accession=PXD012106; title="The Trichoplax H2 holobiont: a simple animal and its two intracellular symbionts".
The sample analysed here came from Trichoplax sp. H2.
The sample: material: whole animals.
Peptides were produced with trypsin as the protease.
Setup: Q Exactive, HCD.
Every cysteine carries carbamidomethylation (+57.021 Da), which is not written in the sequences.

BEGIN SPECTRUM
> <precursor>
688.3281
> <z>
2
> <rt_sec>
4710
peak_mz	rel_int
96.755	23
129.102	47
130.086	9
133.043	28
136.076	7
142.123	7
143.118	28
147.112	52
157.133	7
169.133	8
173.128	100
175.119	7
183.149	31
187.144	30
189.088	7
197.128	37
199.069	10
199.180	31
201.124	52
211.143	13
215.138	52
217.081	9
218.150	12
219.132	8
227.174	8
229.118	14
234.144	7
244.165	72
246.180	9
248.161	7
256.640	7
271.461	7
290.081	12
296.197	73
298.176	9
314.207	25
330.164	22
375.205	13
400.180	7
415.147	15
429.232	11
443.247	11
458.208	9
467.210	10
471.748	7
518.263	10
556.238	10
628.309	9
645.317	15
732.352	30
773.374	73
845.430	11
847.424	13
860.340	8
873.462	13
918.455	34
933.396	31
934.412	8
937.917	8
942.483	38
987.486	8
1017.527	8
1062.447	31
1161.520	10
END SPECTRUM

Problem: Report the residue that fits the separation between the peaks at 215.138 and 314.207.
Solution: Peak-to-peak difference 99.069; matches valine (V), residue mass 99.068.

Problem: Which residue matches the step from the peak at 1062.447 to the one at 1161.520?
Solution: Peak-to-peak difference 99.073; matches valine (V), residue mass 99.068.

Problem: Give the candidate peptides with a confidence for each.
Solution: ITVECPASNADAK
Confidence in the match: 99%
Other possibilities: n/a

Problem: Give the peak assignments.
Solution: y8 = 773.37; b3-H2O = 296.20; y2-NH3 = 201.12; b2 = 215.14; y1 = 147.11; y1-H2O = 129.10; b2-H2O = 197.13; y9 = 933.40; y10 = 1062.45; a2 = 187.14; imm(C(cam)) = 133.04; b3 = 314.21; int(TVE) = 330.16; y2 = 218.15; b4 = 443.25; y9++ = 467.21; y5 = 518.26; int(PASNAD) = 556.24; y11 = 1161.52; y9-H2O++ = 458.21; y1-NH3 = 130.09

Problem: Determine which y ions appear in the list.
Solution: y1, y2, y5, y8, y9, y10 and y11.

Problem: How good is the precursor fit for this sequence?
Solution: Theoretical m/z = 688.3297, thus error = -2.4 ppm.